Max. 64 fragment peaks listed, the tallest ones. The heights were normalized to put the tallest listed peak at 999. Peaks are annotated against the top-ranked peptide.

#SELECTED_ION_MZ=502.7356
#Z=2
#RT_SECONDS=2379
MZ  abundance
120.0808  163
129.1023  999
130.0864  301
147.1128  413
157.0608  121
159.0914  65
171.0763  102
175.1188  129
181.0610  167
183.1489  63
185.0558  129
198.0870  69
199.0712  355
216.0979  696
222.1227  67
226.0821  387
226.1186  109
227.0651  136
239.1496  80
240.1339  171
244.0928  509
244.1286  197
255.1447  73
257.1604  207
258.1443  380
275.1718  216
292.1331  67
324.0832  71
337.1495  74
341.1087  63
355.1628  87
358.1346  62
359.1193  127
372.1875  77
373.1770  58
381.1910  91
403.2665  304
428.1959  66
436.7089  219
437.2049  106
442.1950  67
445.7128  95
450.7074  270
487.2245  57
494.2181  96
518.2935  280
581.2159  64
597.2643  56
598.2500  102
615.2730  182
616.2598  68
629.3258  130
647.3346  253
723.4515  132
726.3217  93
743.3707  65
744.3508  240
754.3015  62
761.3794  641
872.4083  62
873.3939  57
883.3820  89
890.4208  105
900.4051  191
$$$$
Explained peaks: y1-H2O+ at 129.1023 | a2+ at 216.0979 | y6+ at 761.3794 | b2+ at 244.0928 | y1+ at 147.1128 | b2-H2O+ at 226.0821 | y2-NH3+ at 258.1443 | y3+ at 403.2665 | y1-NH3+ at 130.0864 | y4+ at 518.2935 | y5+ at 647.3346 | y6-NH3+ at 744.3508 | y7-H2O++ at 436.7089 | y2+ at 275.1718 | y2-H2O+ at 257.1604 | DK internal at 244.1286 | b2-NH3+ at 227.0651 | y5-H2O+ at 629.3258 | NED internal at 359.1193 | y7-NH3++ at 437.2049 | y7+ at 890.4208 | p-NH3++ at 494.2181 | y7++ at 445.7128 | y6++ at 381.1910 | y6-H2O++ at 372.1875 | y6-H2O+ at 743.3707 | b3-NH3+ at 341.1087 | b3+ at 358.1346 | y7-H2O+ at 872.4083 | y7-NH3+ at 873.3939
Peptide: NENEDKQK
Certainty: 0.99
Formula: C39H65N13O18 | Neutral mass: 1003.457 Da | Order not fixed by the main ion series: none

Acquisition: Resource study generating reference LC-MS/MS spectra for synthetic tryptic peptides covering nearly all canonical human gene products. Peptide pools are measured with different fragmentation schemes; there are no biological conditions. Experimental condition: run type: standard. Fragmentation technique: HCD. Sample: chemically synthesised peptides.